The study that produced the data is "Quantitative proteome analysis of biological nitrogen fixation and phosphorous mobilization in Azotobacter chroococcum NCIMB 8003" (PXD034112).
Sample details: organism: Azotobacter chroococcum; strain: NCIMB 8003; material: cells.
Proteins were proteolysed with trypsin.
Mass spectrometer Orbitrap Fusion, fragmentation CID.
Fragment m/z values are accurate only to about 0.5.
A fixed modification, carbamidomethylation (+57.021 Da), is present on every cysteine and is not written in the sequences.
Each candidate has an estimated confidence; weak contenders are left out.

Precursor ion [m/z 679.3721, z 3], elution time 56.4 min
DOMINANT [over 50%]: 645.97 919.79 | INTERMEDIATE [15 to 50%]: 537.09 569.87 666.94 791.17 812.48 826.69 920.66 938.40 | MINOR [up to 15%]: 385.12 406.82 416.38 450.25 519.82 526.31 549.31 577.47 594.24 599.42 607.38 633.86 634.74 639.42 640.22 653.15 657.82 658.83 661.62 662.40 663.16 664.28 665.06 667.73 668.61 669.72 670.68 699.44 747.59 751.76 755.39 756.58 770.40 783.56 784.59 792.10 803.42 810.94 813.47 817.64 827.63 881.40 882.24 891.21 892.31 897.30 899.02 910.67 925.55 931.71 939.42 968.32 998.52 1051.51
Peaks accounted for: 416.38 (y3 +LKR); 755.39 (y6 +SHD); 812.48 (y7 +G); 925.55 (y8 +L); 791.17 (y14^2+); 826.69 (y15^2+ +A); 891.21 (y16^2+ +E); 919.79 (y17^2+ +G); 645.97 (y18^3+ +P); 385.12 (b4); 770.40 (b8); 998.52 (b10 +ID); 813.47 (y7 M+1)
Leading candidate: TPGEASQVIDLLGSHDLKR 99%
Modifications: none; Precursor error: +12.1 ppm; Backbone bonds with an ion: 11 of 18; Observed mass: 2035.094 Da